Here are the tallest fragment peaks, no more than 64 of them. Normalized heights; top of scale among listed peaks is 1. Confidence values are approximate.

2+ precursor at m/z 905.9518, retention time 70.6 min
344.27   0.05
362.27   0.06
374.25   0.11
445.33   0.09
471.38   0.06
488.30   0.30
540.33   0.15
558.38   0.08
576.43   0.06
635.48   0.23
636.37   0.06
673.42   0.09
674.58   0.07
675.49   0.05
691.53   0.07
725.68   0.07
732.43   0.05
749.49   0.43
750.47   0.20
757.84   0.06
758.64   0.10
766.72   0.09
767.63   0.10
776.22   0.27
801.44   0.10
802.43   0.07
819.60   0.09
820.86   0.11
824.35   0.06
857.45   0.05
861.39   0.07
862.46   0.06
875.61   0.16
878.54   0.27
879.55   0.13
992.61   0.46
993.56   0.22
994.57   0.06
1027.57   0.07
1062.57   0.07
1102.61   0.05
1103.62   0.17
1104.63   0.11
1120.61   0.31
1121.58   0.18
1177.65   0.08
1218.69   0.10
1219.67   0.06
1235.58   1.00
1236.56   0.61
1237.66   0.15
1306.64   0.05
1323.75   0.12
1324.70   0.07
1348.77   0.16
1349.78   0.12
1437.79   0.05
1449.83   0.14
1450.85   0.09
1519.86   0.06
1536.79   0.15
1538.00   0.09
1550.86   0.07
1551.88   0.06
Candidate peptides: {"FLTTLDQNENFNVQK": 0.99}
PTMs: none; Explained intensity: 82%; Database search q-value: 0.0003; From protein: DNA polymerase III subunit (mhp119, Q601T2); Species: Mesomycoplasma hyopneumoniae; Observed mass: 1809.889 Da
Peak assignments: 344.27 is b3-H2O | 362.27 is b3 | 374.25 is y3 | 445.33 is b4-H2O | 471.38 is y4-NH3 | 488.30 is y4 | 558.38 is b5-H2O | 576.43 is b5 | 635.48 is y5 | 636.37 is y5 M+1 | 673.42 is b6-H2O | 691.53 is b6 | 725.68 is y12^2+ | 732.43 is y6-NH3 | 749.49 is y6 | 750.47 is y6 M+1 | 776.22 is y13^2+ | 801.44 is b7-H2O | 819.60 is b7 | 878.54 is y7 | 879.55 is y7 M+1 | 992.61 is y8 | 993.56 is y8 M+1 | 1062.57 is b9 | 1102.61 is y9-H2O | 1103.62 is y9-NH3 | 1104.63 is y9-NH3 M+1 | 1120.61 is y9 | 1121.58 is y9 M+1 | 1218.69 is y10-NH3 | 1219.67 is y10-NH3 M+1 | 1235.58 is y10 | 1236.56 is y10 M+1 | 1306.64 is b11-NH3 | 1323.75 is b11 | 1324.70 is b11 M+1 | 1348.77 is y11 | 1349.78 is y11 M+1 | 1437.79 is b12 | 1449.83 is y12 | 1450.85 is y12 M+1 | 1519.86 is b13-NH3 | 1536.79 is b13 | 1550.86 is y13 | 1551.88 is y13 M+1

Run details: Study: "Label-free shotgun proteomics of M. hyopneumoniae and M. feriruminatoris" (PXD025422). Species in the dataset: Mesomycoplasma hyopneumoniae 232 and Mycoplasma feriruminatoris. Experimental condition: strain: 232; material: cells; medium: Hayflick medium without glucose with 0.5% sodium pyruvate; time: 48 h growth. Enzymatic digestion was performed using trypsin. Fragmentation: CID; instrument: LTQ Orbitrap Velos. Fragments were measured at unit resolution, so match them within 0.5 m/z.